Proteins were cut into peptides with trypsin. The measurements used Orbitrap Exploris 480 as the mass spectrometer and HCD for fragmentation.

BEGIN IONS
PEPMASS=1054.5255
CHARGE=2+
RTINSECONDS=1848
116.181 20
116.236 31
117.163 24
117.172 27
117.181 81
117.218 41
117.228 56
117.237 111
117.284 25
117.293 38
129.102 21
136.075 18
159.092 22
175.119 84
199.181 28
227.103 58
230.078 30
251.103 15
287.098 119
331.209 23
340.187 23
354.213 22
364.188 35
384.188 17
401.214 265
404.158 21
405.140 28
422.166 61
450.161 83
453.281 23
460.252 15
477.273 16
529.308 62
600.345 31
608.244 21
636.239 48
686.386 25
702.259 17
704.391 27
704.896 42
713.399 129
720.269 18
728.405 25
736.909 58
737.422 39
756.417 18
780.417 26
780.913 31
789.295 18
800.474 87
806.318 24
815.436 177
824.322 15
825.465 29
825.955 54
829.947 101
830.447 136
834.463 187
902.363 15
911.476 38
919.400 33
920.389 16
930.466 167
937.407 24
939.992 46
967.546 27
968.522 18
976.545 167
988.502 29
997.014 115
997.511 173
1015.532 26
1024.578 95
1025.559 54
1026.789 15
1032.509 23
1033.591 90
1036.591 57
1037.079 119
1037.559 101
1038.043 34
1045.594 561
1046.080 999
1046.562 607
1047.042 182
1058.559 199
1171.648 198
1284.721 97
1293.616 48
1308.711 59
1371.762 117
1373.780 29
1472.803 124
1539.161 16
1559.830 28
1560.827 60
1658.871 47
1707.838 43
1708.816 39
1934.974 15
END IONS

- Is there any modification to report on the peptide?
  Negative.

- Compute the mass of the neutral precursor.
  Result 2107.036 Da; calc: (m/z − 1.00728) × 2.

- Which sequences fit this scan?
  {"DNGYWTSLLKDSQAKPER": "99%"}

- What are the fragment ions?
  imm. Y = 136.075; imm. W = 159.092; y1 = 175.119; b2 = 230.078; b3 = 287.098; y3-NH3 = 384.188; y3 = 401.214; a4 = 422.166; b4 = 450.161; y4 = 529.308; y5 = 600.345; a5 = 608.244; b5 = 636.239; y12++ = 686.386; b6-NH3 = 720.269; y6 = 728.405; y13++ = 736.909; b7-H2O = 806.318; y7 = 815.436; b7 = 824.322; y14++ = 829.947; y14++ M+1 = 830.447; y15++ = 911.476; b8-H2O = 919.400; b8-NH3 = 920.389; y8 = 930.466; b8 = 937.407; y16++ = 939.992; y17-NH3++ = 988.502; y17++ = 997.014; y17++ M+1 = 997.511; y9 = 1058.559; y10 = 1171.648; y11 = 1284.721; b11 = 1293.616; y12 = 1371.762; y13 = 1472.803; y14 = 1658.871; b15 = 1707.838
Likely also present: LVLDIEPGSRLDAIREGVR, charge 2, m/z 1054.60; its peaks: y3 = 331.209; y4 = 460.252; y7 = 800.474; b12 = 1308.711